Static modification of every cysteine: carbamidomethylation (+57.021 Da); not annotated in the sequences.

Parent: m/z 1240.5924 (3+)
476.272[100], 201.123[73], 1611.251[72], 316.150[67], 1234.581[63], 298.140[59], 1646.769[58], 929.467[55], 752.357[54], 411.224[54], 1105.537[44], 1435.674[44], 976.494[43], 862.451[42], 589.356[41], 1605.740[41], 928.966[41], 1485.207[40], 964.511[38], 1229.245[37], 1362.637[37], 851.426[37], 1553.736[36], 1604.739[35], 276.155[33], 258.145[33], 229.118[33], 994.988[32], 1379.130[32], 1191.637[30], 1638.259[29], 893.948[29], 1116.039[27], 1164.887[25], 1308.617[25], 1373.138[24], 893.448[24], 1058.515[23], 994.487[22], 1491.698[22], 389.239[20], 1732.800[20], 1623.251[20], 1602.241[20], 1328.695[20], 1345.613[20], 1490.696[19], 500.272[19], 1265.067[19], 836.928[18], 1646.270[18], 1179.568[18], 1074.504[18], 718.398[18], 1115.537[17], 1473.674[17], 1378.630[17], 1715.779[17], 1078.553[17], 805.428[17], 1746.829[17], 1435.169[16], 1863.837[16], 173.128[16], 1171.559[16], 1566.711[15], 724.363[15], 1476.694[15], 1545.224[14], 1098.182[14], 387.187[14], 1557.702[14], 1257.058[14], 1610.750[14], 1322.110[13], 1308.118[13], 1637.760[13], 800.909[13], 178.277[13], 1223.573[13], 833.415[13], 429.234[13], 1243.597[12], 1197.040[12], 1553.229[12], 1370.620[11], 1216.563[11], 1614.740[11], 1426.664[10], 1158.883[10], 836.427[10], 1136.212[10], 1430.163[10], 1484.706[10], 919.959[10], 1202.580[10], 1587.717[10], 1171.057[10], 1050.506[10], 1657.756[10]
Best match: DISIAN[+0.9840]HVINIHTGNANAMQNQQEENGSEISIEK (98%)
Calculated mass: 3718.7493 Da
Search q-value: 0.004
Species: Saccharomyces cerevisiae
Observed mass: 3718.755 Da
Residues whose order the peaks leave open: D1-I2, T13-N15, E33-K34
Peak identities: 476.272: y4 | 201.123: a2 | 316.150: b3 | 1234.581: y11 | 298.140: b3-H2O | 1646.769: y30 2+ isotope | 929.467: b18 2+ isotope | 752.357: b7 | 411.224: b4-H2O | 1105.537: y10 | 1435.674: y26 2+ isotope | 976.494: y9 | 862.451: y8 | 589.356: y5 | 1605.740: y14 isotope | 928.966: b18 2+ | 964.511: b9 | 1362.637: y12 | 851.426: b8 | 1553.736: y28 2+ isotope | 1604.739: y14 | 276.155: y2 | 258.145: y2-H2O | 229.118: b2 | 994.988: b19 2+ isotope | 1379.130: y25 2+ isotope | 1191.637: b11 | 1638.259: y30-NH3 2+ isotope | 893.948: b17 2+ isotope | 1116.039: b21 2+ isotope | 1308.617: b24 2+ isotope | 893.448: b17 2+ | 1058.515: b20 2+ | 994.487: b19 2+ | 1491.698: y13 isotope | 389.239: y3 | 1732.800: y15 | 1602.241: y29-NH3 2+ | 1328.695: b12 | 1345.613: y12-NH3 | 1490.696: y13 | 500.272: b5 | 1265.067: y23 2+ | 836.928: b16 2+ isotope | 1646.270: y30 2+ | 1179.568: b22 2+ | 718.398: y6 | 1115.537: b21 2+ | 1473.674: y13-NH3 | 1378.630: y25 2+ | 1715.779: y15-NH3 | 1078.553: b10 | 805.428: y7 | 1435.169: y26 2+ | 1863.837: y16 | 1171.559: b22-NH3 2+ isotope | 724.363: a7 | 387.187: int(SIAN[+0.9840]) | 1557.702: b29-NH3 2+ | 1610.750: y29 2+ | 1308.118: b24 2+ | 1637.760: y30-NH3 2+ | 800.909: b15 2+ | 833.415: b8-H2O | 429.234: b4 | 1243.597: b23 2+ | 1553.229: y28 2+ | 1216.563: y11-H2O | 1426.664: y26-NH3 2+ | 836.427: b16 2+ | 1484.706: y27 2+ | 919.959: b18-H2O 2+ | 1587.717: y14-NH3 | 1171.057: b22-NH3 2+ | 1657.756: b31-NH3 2+

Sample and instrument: The specimen is from Saccharomyces cerevisiae. Experimental condition: run type: fraction series; material: purified MCM2-7 double hexamer-Sld3/Sld7 protein complex; treatment: BS3 crosslinking; dose: 5 mM BS3; extract: tryptic peptides, size exclusion enriched crosslinked peptides; fraction: SEC fraction 6. The digestion used trypsin. The data come from Orbitrap Fusion Lumos.